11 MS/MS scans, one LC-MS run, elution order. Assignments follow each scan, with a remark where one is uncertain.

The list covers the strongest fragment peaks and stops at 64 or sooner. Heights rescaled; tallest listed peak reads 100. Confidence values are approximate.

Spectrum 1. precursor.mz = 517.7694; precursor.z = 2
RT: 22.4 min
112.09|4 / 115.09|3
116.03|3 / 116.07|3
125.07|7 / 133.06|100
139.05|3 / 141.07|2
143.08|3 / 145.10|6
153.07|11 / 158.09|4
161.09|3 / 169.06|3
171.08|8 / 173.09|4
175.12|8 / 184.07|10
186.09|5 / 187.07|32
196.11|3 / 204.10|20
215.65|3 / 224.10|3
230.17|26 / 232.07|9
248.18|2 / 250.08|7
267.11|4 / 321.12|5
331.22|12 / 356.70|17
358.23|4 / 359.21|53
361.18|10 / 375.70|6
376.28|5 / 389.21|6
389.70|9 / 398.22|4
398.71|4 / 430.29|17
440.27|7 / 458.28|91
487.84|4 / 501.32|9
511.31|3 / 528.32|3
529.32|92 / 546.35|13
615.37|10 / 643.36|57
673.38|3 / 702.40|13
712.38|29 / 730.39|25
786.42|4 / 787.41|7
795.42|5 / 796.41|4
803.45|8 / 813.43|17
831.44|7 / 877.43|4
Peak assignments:
- 133.06: y1 +N
- 204.10: y2 +A
- 359.21: b1 +[TMT6plex]-E
- 458.28: b2 +V
- 529.32: b3 +A
- 643.36: b4 +N
- 730.39: b5 +S
- 831.44: b6 +T
- 116.03: y1-NH3
- 186.09: y2-H2O
- 187.07: y2-NH3
- 440.27: b2-H2O
- 511.31: b3-H2O
- 712.38: b5-H2O
- 813.43: b6-H2O
- 331.22: a1
- 430.29: a2
- 501.32: a3
- 615.37: a4
- 702.40: a5
- 803.45: a6
- 145.10: internal TA-CO
- 173.09: internal TA
- 230.17: cleaved tag
Top candidate: [TMT6plex]-EVANSTAN - near certain
Chemical formula: C39[13C]4H72N11[15N]O17
Precursor neutral mass: 1033.524 Da

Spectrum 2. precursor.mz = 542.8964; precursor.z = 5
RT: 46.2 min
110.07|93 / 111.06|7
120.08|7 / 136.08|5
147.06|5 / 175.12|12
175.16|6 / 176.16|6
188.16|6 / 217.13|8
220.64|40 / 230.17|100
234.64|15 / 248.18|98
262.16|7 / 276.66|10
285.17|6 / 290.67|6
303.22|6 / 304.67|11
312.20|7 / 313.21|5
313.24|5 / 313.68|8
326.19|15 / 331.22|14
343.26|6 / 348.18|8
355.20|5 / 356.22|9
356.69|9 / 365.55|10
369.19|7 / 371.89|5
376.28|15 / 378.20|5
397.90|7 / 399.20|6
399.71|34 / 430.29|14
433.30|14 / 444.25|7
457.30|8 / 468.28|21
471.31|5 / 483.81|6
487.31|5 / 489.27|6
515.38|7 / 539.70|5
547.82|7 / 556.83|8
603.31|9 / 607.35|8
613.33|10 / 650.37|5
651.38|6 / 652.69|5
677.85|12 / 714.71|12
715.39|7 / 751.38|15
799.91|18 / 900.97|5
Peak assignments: no ion series assigned
Top candidate: no peptide assigned
Precursor neutral mass: 2709.446 Da

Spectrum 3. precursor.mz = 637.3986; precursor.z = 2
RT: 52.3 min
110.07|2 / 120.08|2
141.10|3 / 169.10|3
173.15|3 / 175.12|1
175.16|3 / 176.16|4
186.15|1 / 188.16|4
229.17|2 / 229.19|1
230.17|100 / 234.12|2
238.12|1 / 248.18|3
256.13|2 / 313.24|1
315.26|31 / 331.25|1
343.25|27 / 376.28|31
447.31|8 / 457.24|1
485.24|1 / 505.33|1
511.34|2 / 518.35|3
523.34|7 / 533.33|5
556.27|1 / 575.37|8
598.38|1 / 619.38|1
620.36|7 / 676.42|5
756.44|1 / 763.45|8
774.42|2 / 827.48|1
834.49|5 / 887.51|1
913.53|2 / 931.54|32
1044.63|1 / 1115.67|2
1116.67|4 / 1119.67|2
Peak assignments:
- 376.28: y1 +K[TMT6plex]
- 447.31: y2 +A
- 518.35: y3 +A
- 575.37: y4 +G
- 676.42: y5 +T
- 763.45: y6 +S
- 834.49: y7 +A
- 931.54: y8 +P
- 343.25: b1 +[TMT6plex]-I
- 511.34: b3 +PA
- 598.38: b4 +S
- 756.44: b6 +TG
- 827.48: b7 +A
- 913.53: y8-H2O
- 315.26: a1
- 141.10: internal PA-CO
- 169.10: internal PA
- 238.12: internal PAS-H2O
- 256.13: internal PAS
- 485.24: internal PASTGA
- 230.17: cleaved tag
Top candidate: [TMT6plex]-IPASTGAAK[TMT6plex] - near certain
Chemical formula: C51[13C]8H102N12[15N]2O16
Precursor neutral mass: 1272.783 Da

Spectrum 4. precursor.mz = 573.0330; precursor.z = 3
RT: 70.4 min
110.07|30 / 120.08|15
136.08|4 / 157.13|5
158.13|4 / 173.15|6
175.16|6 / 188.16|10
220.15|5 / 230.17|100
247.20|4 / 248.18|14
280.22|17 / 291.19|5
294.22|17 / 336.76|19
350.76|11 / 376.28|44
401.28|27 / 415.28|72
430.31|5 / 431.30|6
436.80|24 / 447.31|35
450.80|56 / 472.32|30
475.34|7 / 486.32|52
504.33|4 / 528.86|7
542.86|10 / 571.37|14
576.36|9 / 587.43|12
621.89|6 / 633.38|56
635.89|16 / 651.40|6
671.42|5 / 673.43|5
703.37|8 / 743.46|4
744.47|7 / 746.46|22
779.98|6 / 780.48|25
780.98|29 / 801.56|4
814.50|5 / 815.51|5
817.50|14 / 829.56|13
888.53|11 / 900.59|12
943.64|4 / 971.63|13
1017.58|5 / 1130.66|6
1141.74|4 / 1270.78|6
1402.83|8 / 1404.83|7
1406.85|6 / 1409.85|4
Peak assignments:
- 376.28: y1 +K[TMT6plex]
- 447.31: y2 +A
- 576.36: y3 +E
- 633.38: y4 +G
- 746.46: y5 +L
- 817.50: y6 +A
- 888.53: y7 +A
- 1017.58: y8 +E
- 1130.66: y9 +L
- 587.43: b1 +[TMT6plex]-K[TMT6plex]
- 294.22: b1 2+
- 350.76: b2 2+ +L
- 829.56: b3 +E
- 415.28: b3 2+
- 900.59: b4 +A
- 450.80: b4 2+
- 971.63: b5 +A
- 486.32: b5 2+
- 542.86: b6 2+ +L
- 1141.74: b7 +G
- 571.37: b7 2+
- 1270.78: b8 +E
- 635.89: b8 2+
- 801.56: a3
- 943.64: a5
- 230.17: cleaved tag
Top candidate: [TMT6plex]-K[TMT6plex]LEAALGEAK[TMT6plex] - near certain
Chemical formula: C69[13C]12H140N15[15N]3O21
Precursor neutral mass: 1716.077 Da

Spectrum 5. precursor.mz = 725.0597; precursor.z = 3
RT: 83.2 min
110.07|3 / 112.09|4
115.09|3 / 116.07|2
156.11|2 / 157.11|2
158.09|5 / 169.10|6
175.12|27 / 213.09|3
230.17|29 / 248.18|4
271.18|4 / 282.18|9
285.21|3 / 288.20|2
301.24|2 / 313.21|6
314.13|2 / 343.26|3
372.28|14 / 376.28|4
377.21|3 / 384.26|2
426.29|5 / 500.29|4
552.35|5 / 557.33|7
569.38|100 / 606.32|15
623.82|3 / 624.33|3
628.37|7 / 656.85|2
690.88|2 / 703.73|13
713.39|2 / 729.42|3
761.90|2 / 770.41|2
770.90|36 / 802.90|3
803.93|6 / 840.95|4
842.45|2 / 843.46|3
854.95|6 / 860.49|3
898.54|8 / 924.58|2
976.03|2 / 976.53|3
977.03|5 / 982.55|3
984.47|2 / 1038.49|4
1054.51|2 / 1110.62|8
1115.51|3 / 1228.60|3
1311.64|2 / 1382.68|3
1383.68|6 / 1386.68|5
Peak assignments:
- 175.12: y1 +R
- 288.20: y2 +L
- 569.38: y5 +PAL
- 898.54: y8 +TLD
- 1110.62: y10 +PD
- 690.88: y12 2+ +NR
- 842.45: y15 2+ +MAT
- 377.21: b1 +[TMT6plex]-M[Oxidation]
- 802.90: b12 2+
- 157.11: y1-H2O
- 158.09: y1-NH3
- 271.18: y2-NH3
- 384.26: y3-NH3
- 552.35: y5-NH3
- 426.29: b2-CH4SO
- 557.33: b3-CH4SO
- 628.37: b4-CH4SO
- 729.42: b5-CH4SO
- 843.46: b6-CH4SO
- 703.73: parent-CH4SO 3+
- 282.18: internal PAL
- 314.13: internal PDT
- 112.09: Imm-R-NH3
- 230.17: cleaved tag
Top candidate: [TMT6plex]-M[Oxidation]IMATNRPDTLDPALLR - near certain
Chemical formula: C90[13C]4H162N25[15N]O28S2
Precursor neutral mass: 2172.157 Da

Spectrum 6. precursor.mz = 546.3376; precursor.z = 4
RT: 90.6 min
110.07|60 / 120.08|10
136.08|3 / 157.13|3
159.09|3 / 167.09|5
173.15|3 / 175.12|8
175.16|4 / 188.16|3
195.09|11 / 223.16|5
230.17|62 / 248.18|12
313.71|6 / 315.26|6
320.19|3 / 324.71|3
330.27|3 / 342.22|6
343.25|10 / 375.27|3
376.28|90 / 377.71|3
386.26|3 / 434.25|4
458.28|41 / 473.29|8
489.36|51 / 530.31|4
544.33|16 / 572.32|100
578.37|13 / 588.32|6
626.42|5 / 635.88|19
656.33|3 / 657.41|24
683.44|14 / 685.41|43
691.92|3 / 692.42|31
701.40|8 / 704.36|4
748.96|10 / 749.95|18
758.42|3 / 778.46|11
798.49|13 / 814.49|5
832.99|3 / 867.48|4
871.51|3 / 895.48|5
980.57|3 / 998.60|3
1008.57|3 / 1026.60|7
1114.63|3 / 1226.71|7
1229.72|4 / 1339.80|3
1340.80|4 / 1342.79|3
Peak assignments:
- 376.28: y1 +K[TMT6plex]
- 489.36: y2 +I
- 626.42: y3 +H
- 313.71: y3 2+
- 683.44: y4 +G
- 342.22: y4 2+
- 578.37: y6 2+ +K[TMT6plex]D
- 635.88: y7 2+ +D
- 748.96: y9 2+ +LL
- 343.25: b1 +[TMT6plex]-L
- 458.28: b2 +D
- 572.32: b3 +N
- 685.41: b4 +I
- 798.49: b5 +L
- 1026.60: b7 +LD
- 749.95: b9 2+ +K[TMT6plex]D
- 778.46: b10 2+ +G
- 315.26: a1
- 544.33: a3
- 657.41: a4
- 167.09: internal GH-CO
- 195.09: internal GH
- 473.29: internal DK[TMT6plex]
- 530.31: internal K[TMT6plex]DG
- 588.32: internal DK[TMT6plex]D
- 701.40: internal LDK[TMT6plex]D
- 110.07: Imm-H
- 230.17: cleaved tag
Top candidate: [TMT6plex]-LDNILLDK[TMT6plex]DGHIK[TMT6plex] picked at isotope +1 - near certain
Chemical formula: C90[13C]12H172N21[15N]3O27
Precursor neutral mass: 2181.321 Da (M+1 peak)

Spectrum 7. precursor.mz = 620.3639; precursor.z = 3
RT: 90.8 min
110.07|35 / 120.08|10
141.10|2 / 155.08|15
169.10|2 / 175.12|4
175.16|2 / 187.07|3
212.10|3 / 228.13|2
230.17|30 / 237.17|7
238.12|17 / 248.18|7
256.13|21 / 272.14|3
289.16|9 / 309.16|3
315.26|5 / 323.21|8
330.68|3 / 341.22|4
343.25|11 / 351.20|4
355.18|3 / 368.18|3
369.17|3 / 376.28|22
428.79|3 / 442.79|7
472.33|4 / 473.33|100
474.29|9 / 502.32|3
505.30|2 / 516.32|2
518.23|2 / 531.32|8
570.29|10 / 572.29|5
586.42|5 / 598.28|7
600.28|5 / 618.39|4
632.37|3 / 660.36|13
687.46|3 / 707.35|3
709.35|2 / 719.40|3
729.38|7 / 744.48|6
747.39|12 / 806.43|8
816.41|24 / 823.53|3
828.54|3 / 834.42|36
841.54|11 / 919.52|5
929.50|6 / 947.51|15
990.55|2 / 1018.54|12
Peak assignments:
- 376.28: y1 +K[TMT6plex]
- 473.33: y2 +P
- 237.17: y2 2+
- 586.42: y3 +L
- 687.46: y4 +T
- 744.48: y5 +G
- 841.54: y6 +P
- 343.25: b1 +[TMT6plex]-I
- 474.29: b2 +M
- 531.32: b3 +G
- 660.36: b4 +E
- 747.39: b5 +S
- 834.42: b6 +S
- 947.51: b7 +L
- 1018.54: b8 +A
- 823.53: y6-H2O
- 729.38: b5-H2O
- 816.41: b6-H2O
- 929.50: b7-H2O
- 315.26: a1
- 632.37: a4
- 719.40: a5
- 806.43: a6
- 919.52: a7
- 990.55: a8
- 141.10: internal AP-CO
- 155.08: internal PG
- 169.10: internal AP
- 187.07: internal GE
- 238.12: internal PGT-H2O
- 256.13: internal PGT
- 230.17: cleaved tag
Top candidate: [TMT6plex]-IMGESSLAPGTLPK[TMT6plex] - near certain
Chemical formula: C77[13C]8H145N17[15N]2O24S
Precursor neutral mass: 1858.070 Da

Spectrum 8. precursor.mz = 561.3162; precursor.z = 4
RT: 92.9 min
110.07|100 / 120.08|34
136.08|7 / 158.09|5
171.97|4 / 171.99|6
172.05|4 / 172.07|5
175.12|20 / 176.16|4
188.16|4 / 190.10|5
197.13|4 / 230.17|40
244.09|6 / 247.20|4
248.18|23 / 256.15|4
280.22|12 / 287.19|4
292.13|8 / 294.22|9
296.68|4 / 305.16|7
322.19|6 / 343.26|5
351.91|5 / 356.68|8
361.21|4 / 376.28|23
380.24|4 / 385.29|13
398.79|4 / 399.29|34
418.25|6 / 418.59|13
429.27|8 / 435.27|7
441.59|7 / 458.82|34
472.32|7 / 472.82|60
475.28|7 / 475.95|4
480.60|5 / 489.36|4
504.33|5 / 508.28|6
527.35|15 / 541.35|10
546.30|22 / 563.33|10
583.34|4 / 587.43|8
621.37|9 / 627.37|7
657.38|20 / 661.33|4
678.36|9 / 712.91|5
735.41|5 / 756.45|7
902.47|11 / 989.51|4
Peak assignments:
- 175.12: y1 +R
- 322.19: y2 +F
- 435.27: y3 +L
- 563.33: y4 +Q
- 678.36: y5 +D
- 902.47: y7 +E[Dehydrated]I
- 989.51: y8 +S
- 587.43: b1 +[TMT6plex]-K[TMT6plex]
- 294.22: b1 2+
- 399.29: b3 2+ +PL
- 472.82: b4 2+ +F
- 541.35: b5 2+ +H
- 380.24: b6 3+ +G
- 627.37: b7 2+ +D
- 418.59: b7 3+
- 158.09: y1-NH3
- 305.16: y2-NH3
- 418.25: y3-NH3
- 546.30: y4-NH3
- 661.33: y5-NH3
- 244.09: internal DQ
- 110.07: Imm-H
- 120.08: Imm-F
- 230.17: cleaved tag
Top candidate: [TMT6plex]-K[TMT6plex]PLFHGDSE[Dehydrated]IDQLFR - toss-up; or [TMT6plex]-K[TMT6plex]PLFHGDS[Dehydrated]EIDQLFR - long shot
Precursor neutral mass: 2241.236 Da

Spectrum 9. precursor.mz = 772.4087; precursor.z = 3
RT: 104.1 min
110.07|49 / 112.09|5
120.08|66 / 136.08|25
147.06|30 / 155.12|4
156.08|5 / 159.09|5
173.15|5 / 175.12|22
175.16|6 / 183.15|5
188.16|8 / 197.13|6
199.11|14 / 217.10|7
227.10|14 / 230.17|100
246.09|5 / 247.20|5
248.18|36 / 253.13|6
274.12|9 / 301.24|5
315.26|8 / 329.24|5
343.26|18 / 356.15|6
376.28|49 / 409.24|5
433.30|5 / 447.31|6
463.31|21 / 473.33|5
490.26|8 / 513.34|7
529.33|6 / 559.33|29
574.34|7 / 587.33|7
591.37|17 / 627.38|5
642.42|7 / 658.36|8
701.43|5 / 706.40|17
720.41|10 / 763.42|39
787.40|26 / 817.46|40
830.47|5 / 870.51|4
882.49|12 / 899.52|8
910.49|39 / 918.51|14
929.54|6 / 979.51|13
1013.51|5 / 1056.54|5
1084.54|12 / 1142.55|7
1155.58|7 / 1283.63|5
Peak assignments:
- 376.28: y1 +K[+229.1629]
- 463.31: y2 +S
- 591.37: y3 +Q
- 720.41: y4 +E
- 817.46: y5 +P
- 409.24: y5 2+
- 918.51: y6 +T
- 343.26: b1 +[+229.1629]-L
- 559.33: b3 +TD
- 706.40: b4 +F
- 763.42: b5 +G
- 910.49: b6 +F
- 1084.54: b7 +C[+71.0371]
- 1155.58: b8 +A
- 1283.63: b9 +Q
- 574.34: y3-NH3
- 315.26: a1
- 882.49: a6
- 1056.54: a7
- 199.11: internal TP
- 227.10: internal PE
- 246.09: internal C[+71.0371]A
- 120.08: Imm-F
- 230.17: cleaved tag
Top candidate: [+229.1629]-LTDFGFC[+71.0371]AQITPEQSK[+229.1629] picked at isotope +1 - very likely
Precursor neutral mass: 2314.204 Da (M+1 peak)

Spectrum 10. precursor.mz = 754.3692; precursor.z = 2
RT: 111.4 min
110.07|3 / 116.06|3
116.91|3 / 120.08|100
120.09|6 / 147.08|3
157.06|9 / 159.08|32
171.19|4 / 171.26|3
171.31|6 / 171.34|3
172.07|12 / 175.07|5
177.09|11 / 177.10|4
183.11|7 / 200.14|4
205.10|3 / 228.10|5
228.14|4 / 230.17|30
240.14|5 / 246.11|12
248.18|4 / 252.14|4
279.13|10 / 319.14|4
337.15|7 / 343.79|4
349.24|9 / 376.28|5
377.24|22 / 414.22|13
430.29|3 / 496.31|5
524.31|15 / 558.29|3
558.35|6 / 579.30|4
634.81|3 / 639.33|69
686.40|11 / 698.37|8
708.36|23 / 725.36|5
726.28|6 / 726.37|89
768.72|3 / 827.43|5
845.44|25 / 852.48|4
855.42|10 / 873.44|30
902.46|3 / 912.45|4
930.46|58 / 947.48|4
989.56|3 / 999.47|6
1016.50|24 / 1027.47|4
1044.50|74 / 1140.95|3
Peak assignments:
- 177.09: y2 +AS
- 377.24: b1 +[TMT6plex]-F
- 524.31: b2 +F
- 639.33: b3 +D
- 726.37: b4 +S
- 873.44: b5 +F
- 930.46: b6 +G
- 1044.50: b7 +N
- 159.08: y2-H2O
- 246.11: y3-H2O
- 708.36: b4-H2O
- 855.42: b5-H2O
- 912.45: b6-H2O
- 1027.47: b7-NH3
- 349.24: a1
- 496.31: a2
- 698.37: a4
- 845.44: a5
- 902.46: a6
- 1016.50: a7
- 147.08: internal SS-CO
- 157.06: internal SS-H2O
- 172.07: internal GN
- 175.07: internal SS
- 177.10: internal FG-CO
- 200.14: internal NL-CO
- 205.10: internal FG
- 228.14: internal NL
- 319.14: internal FGN
- 120.08: Imm-F
- 230.17: cleaved tag
Top candidate: [TMT6plex]-FFDSFGNLSSAS - near certain
Chemical formula: C66[13C]4H99N14[15N]O22
Precursor neutral mass: 1506.724 Da

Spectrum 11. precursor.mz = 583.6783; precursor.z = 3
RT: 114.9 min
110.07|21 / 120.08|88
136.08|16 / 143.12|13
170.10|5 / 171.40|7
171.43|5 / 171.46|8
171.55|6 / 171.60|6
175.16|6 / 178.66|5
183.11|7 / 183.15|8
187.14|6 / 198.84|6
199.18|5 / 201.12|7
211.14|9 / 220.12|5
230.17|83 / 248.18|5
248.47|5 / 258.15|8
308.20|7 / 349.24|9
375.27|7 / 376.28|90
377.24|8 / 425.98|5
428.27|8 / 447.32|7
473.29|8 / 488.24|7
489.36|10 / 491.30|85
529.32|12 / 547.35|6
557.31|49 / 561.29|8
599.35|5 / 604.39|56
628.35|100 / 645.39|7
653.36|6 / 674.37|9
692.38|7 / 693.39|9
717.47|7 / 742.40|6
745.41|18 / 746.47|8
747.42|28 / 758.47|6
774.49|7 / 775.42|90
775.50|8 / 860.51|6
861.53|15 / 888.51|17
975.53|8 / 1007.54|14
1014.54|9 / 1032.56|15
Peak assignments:
- 376.28: y1 +K[TMT6plex]
- 491.30: y2 +D
- 604.39: y3 +L
- 717.47: y4 +L
- 774.49: y5 +G
- 861.53: y6 +S
- 428.27: b2 +[TMT6plex]-PT
- 557.31: b3 +E
- 628.35: b4 +A
- 775.42: b5 +F
- 888.51: b6 +I
- 975.53: b7 +S
- 1032.56: b8 +G
- 473.29: y2-H2O
- 1014.54: b8-H2O
- 529.32: a3
- 747.42: a5
- 860.51: a6
- 183.11: internal IS-H2O
- 201.12: internal IS
- 258.15: internal ISG
- 120.08: Imm-F
- 230.17: cleaved tag
Top candidate: [TMT6plex]-PTEAFISGLLDK[TMT6plex] - near certain
Chemical formula: C75[13C]8H135N15[15N]2O23
Precursor neutral mass: 1748.013 Da

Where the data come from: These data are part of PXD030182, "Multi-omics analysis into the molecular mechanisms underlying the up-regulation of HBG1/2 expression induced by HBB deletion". The sample was prepared from Homo sapiens. Digestion enzyme: trypsin. Data were collected with HCD fragmentation on LTQ Orbitrap.